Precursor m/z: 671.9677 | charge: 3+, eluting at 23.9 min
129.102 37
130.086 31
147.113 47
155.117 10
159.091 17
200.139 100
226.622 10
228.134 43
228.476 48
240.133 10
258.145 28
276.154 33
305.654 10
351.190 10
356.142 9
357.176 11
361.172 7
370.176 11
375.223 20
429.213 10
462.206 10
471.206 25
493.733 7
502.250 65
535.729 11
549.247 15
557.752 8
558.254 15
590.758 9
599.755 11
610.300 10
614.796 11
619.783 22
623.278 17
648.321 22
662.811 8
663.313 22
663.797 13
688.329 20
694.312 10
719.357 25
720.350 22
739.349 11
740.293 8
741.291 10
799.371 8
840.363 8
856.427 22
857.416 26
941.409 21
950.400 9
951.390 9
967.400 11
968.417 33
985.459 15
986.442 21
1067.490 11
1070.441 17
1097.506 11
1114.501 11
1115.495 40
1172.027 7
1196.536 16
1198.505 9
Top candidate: RGHTASESDEQQWPEEK - secure
PTMs: none
Formula: C83H124N26O33
Calculated mass: 2012.8824 Da
Precursor mass error: -0.6 ppm
Explained intensity: 40%
Cleavages seen: 11 of 16
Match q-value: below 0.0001
Protein match: Sister chromatid cohesion protein PDS5 homolog B (PDS5B, Q9NTI5)
Position in protein: 1252-1268
Species: Homo sapiens
Neutral mass: 2012.881 Da
What each peak is:
y_1: 147.113
y_2: 276.154
y_4: 502.250
y_5: 688.329
b_3: 351.190
b_4²⁺: 226.622
b_6: 610.300
b_6²⁺: 305.654
b_7: 739.349
b_7²⁺: 370.176
b_9: 941.409
b_9²⁺: 471.206
b_10: 1070.441
b_10²⁺: 535.729
b_11: 1198.505
b_11²⁺: 599.755
b_12²⁺: 663.797
y_1-H2O: 129.102
y_1-NH3: 130.086
y_2-H2O: 258.145
y_6-NH3: 799.371
b_7-H2O²⁺: 361.172
b_9-H2O²⁺: 462.206
b_11-H2O²⁺: 590.758
internal PEE: 356.142
imm(W): 159.091

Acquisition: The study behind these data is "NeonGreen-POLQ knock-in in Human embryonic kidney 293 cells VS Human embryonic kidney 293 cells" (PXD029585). Sample from Homo sapiens. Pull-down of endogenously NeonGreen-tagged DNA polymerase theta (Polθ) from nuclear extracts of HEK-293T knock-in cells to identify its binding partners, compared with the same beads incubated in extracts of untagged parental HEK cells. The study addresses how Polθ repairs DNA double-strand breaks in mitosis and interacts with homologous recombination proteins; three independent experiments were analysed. Sample details: strain: HEK-293T; material: nuclear extract; extract: mNeonGreen-Trap immunoprecipitation. Peptides were produced with trypsin as the protease. Which instrument and fragmentation? Orbitrap Exploris 480 and HCD.